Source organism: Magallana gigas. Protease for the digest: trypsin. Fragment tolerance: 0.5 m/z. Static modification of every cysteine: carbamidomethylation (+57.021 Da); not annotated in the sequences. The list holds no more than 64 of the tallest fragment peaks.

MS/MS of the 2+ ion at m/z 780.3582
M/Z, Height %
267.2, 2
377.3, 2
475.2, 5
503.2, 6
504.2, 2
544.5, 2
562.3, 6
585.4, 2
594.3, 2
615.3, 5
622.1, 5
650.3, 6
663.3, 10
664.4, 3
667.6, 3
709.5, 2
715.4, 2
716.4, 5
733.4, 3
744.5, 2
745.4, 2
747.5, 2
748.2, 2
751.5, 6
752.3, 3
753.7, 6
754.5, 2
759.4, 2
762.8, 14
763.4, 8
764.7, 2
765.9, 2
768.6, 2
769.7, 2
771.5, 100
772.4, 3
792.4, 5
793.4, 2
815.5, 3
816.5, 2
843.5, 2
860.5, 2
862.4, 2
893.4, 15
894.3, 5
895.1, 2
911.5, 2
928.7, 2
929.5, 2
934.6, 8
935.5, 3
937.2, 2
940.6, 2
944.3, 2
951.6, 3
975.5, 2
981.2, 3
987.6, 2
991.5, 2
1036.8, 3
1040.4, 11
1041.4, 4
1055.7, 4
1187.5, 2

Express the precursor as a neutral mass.
Subtract 1.00728 from the m/z and multiply the result by 2: 1558.702 Da.

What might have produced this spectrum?
1. QPFFFTETGQSDR: confident

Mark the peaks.
503.2 = b4-NH3, 504.2 = b4-NH3 iso1, 562.3 = y5, 650.3 = b5-NH3, 663.3 = y6, 664.4 = y6 iso1, 716.4 = y12++, 771.5 = p-H2O++, 792.4 = y7, 793.4 = y7 iso1, 893.4 = y8, 894.3 = y8 iso1, 1040.4 = y9, 1041.4 = y9 iso1

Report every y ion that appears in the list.
y5, y6, y7, y8, y9 and y12.

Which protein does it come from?
Metabotropic glutamate receptor 3 (CGI_10001665, K1RWX7), residues 1924 to 1936.